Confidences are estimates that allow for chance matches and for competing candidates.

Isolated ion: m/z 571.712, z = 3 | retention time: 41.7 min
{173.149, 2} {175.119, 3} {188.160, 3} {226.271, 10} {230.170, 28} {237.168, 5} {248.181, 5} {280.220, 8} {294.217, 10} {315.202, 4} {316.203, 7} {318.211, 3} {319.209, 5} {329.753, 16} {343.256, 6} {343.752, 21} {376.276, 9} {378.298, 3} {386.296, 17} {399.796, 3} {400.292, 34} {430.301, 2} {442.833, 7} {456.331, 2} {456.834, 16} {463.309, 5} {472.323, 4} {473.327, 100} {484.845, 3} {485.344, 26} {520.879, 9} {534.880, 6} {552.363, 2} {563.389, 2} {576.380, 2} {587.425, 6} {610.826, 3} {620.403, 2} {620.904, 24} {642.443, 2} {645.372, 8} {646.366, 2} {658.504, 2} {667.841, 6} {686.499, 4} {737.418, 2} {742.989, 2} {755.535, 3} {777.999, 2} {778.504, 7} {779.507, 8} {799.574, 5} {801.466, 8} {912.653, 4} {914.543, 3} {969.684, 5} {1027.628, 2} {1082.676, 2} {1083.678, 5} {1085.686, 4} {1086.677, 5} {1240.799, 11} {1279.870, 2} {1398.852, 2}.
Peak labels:
mz,ion
473.33,y2
400.29,b3^2+
230.17,intact tag
485.34,b5^2+
620.90,b8^2+
343.75,b2^2+
456.83,b4^2+
1240.80,b8
294.22,b1^2+
376.28,y1
801.47,y6
645.37,y4
534.88,b6^2+
587.43,b1
799.57,b3
969.68,b5
237.17,y2^2+
912.65,b4
686.50,b2
914.54,y7
658.50,a2
1027.63,y8
563.39,b7^2+
Top hit: (tmt)-K(tmt)VLLGVGDPK(tmt) - 0.99
Modifications: a TMT 6/10/11-plex tag on the N-terminus, a TMT 6/10/11-plex tag on K1 and a TMT 6/10/11-plex tag on K10 | Elemental formula: C71[13C]12H144N15[15N]3O19 | Calculated mass: 1712.1169 Da | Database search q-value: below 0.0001 | Residues whose order the peaks leave open: none

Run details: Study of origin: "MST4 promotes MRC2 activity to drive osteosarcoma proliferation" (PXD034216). Material from Homo sapiens was analysed. Recorded for this sample: strain: SaOS-2; material: osteosarcoma cells; tmt mix: MST4 overexpression and empty vector control, three replicates each. Protease used: trypsin. Acquired on Orbitrap Fusion with HCD.